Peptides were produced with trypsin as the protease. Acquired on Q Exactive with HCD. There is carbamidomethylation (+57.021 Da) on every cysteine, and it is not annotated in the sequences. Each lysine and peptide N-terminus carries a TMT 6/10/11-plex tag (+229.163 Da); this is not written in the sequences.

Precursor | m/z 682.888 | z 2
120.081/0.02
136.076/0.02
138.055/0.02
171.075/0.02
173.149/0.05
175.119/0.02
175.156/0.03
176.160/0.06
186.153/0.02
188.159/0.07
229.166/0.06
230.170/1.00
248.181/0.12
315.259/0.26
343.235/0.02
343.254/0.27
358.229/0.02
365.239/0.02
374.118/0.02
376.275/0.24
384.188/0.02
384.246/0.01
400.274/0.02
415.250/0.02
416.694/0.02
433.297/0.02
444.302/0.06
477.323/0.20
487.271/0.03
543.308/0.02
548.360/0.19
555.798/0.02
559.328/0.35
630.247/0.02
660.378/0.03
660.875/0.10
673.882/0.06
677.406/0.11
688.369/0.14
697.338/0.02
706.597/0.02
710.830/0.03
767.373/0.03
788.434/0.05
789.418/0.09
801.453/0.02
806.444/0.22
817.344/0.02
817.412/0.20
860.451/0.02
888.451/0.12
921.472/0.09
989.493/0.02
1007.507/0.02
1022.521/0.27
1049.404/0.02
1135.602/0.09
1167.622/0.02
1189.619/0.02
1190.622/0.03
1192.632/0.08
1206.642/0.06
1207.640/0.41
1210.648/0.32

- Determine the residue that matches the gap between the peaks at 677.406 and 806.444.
  The two peaks differ by 129.038; this matches glutamate (E), residue mass 129.043.

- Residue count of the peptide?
  8 residues in total.

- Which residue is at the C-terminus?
  K (lysine).

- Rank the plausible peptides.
  ITDEEATK (99%)

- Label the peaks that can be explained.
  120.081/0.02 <?>
136.076/0.02 <?>
138.055/0.02 <?>
171.075/0.02 <?>
173.149/0.05 <?>
175.119/0.02 <?>
175.156/0.03 <?>
176.160/0.06 <?>
186.153/0.02 <?>
188.159/0.07 <?>
229.166/0.06 <?>
230.170/1.00 <tag ion>
248.181/0.12 <?>
315.259/0.26 <a1>
343.235/0.02 <?>
343.254/0.27 <b1>
358.229/0.02 <?>
365.239/0.02 <?>
374.118/0.02 <int DEE>
376.275/0.24 <y1>
384.188/0.02 <?>
384.246/0.01 <?>
400.274/0.02 <?>
415.250/0.02 <?>
416.694/0.02 <?>
433.297/0.02 <?>
444.302/0.06 <b2>
477.323/0.20 <y2>
487.271/0.03 <?>
543.308/0.02 <?>
548.360/0.19 <y3>
555.798/0.02 <?>
559.328/0.35 <b3>
630.247/0.02 <?>
660.378/0.03 <y4-17>
660.875/0.10 <?>
673.882/0.06 <p-18(2+)>
677.406/0.11 <y4>
688.369/0.14 <b4>
697.338/0.02 <?>
706.597/0.02 <?>
710.830/0.03 <?>
767.373/0.03 <?>
788.434/0.05 <y5-18>
789.418/0.09 <y5-17>
801.453/0.02 <?>
806.444/0.22 <y5>
817.344/0.02 <?>
817.412/0.20 <b5>
860.451/0.02 <a6>
888.451/0.12 <b6>
921.472/0.09 <y6>
989.493/0.02 <b7>
1007.507/0.02 <?>
1022.521/0.27 <y7>
1049.404/0.02 <?>
1135.602/0.09 <?>
1167.622/0.02 <?>
1189.619/0.02 <?>
1190.622/0.03 <?>
1192.632/0.08 <?>
1206.642/0.06 <?>
1207.640/0.41 <?>
1210.648/0.32 <?>

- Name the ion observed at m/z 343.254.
  The ion b1 gives the peak at m/z 343.254; it corresponds to the first residue (I), charge 1+.

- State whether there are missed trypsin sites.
  Zero.

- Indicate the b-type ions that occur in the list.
  b1, b2, b3, b4, b5, b6 and b7.

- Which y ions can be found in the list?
  y1, y2, y3, y4, y5, y6 and y7.